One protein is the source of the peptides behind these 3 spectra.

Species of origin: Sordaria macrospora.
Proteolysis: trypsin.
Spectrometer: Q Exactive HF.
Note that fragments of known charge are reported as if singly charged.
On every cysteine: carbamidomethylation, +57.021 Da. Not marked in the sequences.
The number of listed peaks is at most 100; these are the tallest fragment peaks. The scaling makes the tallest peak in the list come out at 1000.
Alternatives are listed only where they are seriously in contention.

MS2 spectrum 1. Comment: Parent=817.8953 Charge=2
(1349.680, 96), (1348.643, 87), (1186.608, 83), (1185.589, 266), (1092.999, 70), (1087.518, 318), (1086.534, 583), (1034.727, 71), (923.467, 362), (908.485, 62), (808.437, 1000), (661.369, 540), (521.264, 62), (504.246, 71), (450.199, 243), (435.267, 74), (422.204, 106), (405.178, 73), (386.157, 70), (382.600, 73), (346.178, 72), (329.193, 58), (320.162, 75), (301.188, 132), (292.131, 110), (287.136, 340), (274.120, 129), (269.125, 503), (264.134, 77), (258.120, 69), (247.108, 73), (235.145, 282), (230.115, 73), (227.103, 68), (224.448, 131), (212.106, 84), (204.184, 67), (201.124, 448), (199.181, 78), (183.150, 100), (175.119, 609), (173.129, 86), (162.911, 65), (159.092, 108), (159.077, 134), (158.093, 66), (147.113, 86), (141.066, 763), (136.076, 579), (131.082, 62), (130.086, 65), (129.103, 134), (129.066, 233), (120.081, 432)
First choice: GTQYVYDFPELFR
Chance of being right: 99%
What each peak is: {"imm. F": 120.081, "a(2)": 131.082, "imm. Y": 136.076, "b(2)-18": 141.066, "y(1)-17": 158.093, "b(2)": 159.077, "y(1)": 175.119, "int TQ-18": 212.106, "int PE": 227.103, "int TQ": 230.115, "int QY-28": 264.134, "b(3)-18": 269.125, "b(3)": 287.136, "int QY": 292.131, "a(4)": 422.204, "y(3)": 435.267, "b(4)": 450.199, "y(5)": 661.369, "y(6)": 808.437, "y(7)": 923.467, "y(8)": 1086.534, "y(9)": 1185.589}

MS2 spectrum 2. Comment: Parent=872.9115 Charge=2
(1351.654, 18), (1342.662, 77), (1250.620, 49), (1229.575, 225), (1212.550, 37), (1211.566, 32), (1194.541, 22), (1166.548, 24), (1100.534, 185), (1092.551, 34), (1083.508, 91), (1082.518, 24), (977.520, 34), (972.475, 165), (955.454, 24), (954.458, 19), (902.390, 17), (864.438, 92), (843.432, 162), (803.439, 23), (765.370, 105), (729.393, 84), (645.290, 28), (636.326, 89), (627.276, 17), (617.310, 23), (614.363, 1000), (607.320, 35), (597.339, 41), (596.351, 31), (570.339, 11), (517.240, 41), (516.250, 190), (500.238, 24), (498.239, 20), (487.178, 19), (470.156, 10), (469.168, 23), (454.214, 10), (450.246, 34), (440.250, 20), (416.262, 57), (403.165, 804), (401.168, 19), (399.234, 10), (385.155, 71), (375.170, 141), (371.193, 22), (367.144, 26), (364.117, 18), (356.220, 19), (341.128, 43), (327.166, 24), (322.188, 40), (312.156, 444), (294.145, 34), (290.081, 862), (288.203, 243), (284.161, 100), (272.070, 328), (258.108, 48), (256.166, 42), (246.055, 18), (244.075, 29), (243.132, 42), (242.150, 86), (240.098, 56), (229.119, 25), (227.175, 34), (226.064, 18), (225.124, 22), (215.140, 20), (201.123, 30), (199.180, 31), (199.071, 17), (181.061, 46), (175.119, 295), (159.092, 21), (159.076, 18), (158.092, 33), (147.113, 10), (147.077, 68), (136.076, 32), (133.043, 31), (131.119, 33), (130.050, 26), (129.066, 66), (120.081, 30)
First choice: (fo)-TCLLEQENDPTQLR
Chance of being right: 85%
Not ruled out: something else (15%)
What each peak is: {"b(1)": 130.050, "imm. C(cam)": 133.043, "y(1)-17": 158.092, "y(1)": 175.119, "int LL-28": 199.180, "int LE-28": 215.140, "int LE-18": 225.124, "int LL": 227.175, "int EQ-18": 240.098, "int QL": 242.150, "int LE": 243.132, "int EQ": 258.108, "b(2)-18": 272.070, "y(2)": 288.203, "b(2)": 290.081, "int PTQ": 327.166, "int LLE": 356.220, "int LEQ": 371.193, "a(3)": 375.170, "b(3)-18": 385.155, "y(3)-17": 399.234, "b(3)": 403.165, "y(3)": 416.262, "int PTQL": 440.250, "int QEND": 487.178, "b(4)-18": 498.239, "int LEQE": 500.238, "b(4)": 516.250, "y(5)-18": 596.351, "y(5)-17": 597.339, "y(5)": 614.363, "b(5)-18": 627.276, "b(5)": 645.290, "y(6)": 729.393, "y(7)": 843.432, "b(7)": 902.390, "y(8)-18": 954.458, "y(8)-17": 955.454, "y(8)": 972.475, "y(9)-18": 1082.518, "y(9)-17": 1083.508, "y(9)": 1100.534, "y(10)-18": 1211.566, "y(10)-17": 1212.550, "y(10)": 1229.575, "y(11)": 1342.662}

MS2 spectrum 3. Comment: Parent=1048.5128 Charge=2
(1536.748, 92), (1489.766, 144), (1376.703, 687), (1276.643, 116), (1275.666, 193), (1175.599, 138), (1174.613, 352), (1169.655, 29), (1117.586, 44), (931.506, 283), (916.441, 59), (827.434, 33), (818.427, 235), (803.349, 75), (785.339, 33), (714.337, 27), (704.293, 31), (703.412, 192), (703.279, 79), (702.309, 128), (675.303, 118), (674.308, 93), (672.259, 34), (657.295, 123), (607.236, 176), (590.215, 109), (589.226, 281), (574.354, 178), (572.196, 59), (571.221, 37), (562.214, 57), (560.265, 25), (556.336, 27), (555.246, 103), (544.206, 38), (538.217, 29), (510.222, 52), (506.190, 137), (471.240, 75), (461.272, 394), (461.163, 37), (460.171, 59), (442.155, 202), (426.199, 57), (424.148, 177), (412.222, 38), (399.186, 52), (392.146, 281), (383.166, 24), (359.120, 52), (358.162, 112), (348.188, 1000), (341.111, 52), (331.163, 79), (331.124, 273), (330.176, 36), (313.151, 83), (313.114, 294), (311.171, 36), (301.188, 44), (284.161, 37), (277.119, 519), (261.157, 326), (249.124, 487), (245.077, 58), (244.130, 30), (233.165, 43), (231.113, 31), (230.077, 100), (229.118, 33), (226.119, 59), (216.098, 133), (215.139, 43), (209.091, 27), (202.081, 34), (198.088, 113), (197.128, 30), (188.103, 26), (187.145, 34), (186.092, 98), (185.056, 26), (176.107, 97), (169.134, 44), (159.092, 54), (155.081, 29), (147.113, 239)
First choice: FEDNTITTGWLDELISNK
Chance of being right: 99%
What each peak is: {"y(1)": 147.113, "imm. W": 159.092, "int TI-28": 187.145, "int NT-28": 188.103, "int TI-18": 197.128, "int NT-18": 198.088, "int SN": 202.081, "int TI": 215.139, "int NT": 216.098, "int LD": 229.118, "int DN": 230.077, "y(2)-17": 244.130, "int ED": 245.077, "a(2)": 249.124, "y(2)": 261.157, "b(2)": 277.119, "int DNT-18": 313.114, "y(3)-18": 330.176, "int DNT": 331.124, "y(3)-17": 331.163, "int EDN-18": 341.111, "y(3)": 348.188, "int LDE": 358.162, "int EDN": 359.120, "b(3)": 392.146, "int EDNT": 460.171, "y(4)": 461.272, "b(4)": 506.190, "y(5)": 574.354, "b(5)-18": 589.226, "b(5)-17": 590.215, "b(5)": 607.236, "b(6)-18": 702.309, "b(7)-18": 803.349, "y(7)": 818.427, "y(8)": 931.506, "y(9)": 1117.586, "y(10)": 1174.613, "y(11)": 1275.666, "y(12)": 1376.703}

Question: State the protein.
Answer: Biotin carboxylase (SMACR_09567, A0A8S8ZG96).